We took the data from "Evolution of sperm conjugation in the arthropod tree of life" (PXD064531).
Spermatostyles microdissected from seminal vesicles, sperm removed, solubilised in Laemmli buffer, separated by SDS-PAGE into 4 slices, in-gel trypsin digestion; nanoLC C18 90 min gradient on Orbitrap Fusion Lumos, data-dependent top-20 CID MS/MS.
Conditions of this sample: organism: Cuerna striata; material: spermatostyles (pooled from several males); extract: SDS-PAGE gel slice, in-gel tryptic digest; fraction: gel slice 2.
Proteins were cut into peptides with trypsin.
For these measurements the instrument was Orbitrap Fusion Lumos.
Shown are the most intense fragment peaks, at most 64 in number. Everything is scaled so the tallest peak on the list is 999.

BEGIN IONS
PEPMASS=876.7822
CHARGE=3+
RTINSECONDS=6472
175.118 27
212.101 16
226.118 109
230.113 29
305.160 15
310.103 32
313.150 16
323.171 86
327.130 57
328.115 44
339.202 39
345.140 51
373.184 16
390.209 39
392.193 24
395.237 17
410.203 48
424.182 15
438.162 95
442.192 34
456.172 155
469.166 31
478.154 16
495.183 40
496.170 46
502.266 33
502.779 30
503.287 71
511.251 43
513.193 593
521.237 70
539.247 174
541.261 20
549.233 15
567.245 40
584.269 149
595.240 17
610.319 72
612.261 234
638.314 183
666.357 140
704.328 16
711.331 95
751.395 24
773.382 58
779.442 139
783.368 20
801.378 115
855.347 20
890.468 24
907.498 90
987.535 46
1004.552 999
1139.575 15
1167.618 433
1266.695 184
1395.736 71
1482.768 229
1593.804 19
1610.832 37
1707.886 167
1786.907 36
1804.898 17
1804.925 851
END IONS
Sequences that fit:
* [Gln->pyro-Glu]-QDTQGVVLPPQSEVYPQLYINTR (confidence 99%)
Mods: cyclisation to pyroglutamate on the N-terminus | Calculated mass: 2627.3231 Da | Error: +0.6 ppm | Explained intensity: 91% | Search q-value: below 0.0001 | Observed mass: 2627.325 Da
Peak annotations:
  175.12 y1
  212.10 int. TQ-18
  226.12 int. PQ
  230.11 int. TQ
  310.10 b3-18
  313.15 int. PQS
  323.17 int. PPQ
  327.13 int. DTQ-18
  328.12 b3
  339.20 int. PQL
  345.14 int. DTQ
  373.18 y3-17
  390.21 y3
  410.20 int. PPQS
  438.16 b4-18
  442.19 int. PQSE
  456.17 b4
  495.18 b5-18
  496.17 b5-17
  502.27 int. YPQL
  502.78 y8(2+)
  503.29 y4
  513.19 b5
  539.25 int. PPQSE
  541.26 int. PQSEV
  584.27 a6
  595.24 b6-17
  612.26 b6
  638.31 int. PPQSEV
  666.36 y5
  704.33 int. PQSEVY
  711.33 b7
  779.44 y6
  890.47 y7-17
  907.50 y7
  987.54 y8-17
  1004.55 y8
  1167.62 y9
  1266.70 y10
  1395.74 y11
  1482.77 y12
  1593.80 y13-17
  1610.83 y13
  1707.89 y14
  1786.91 y15-18
  1804.93 y15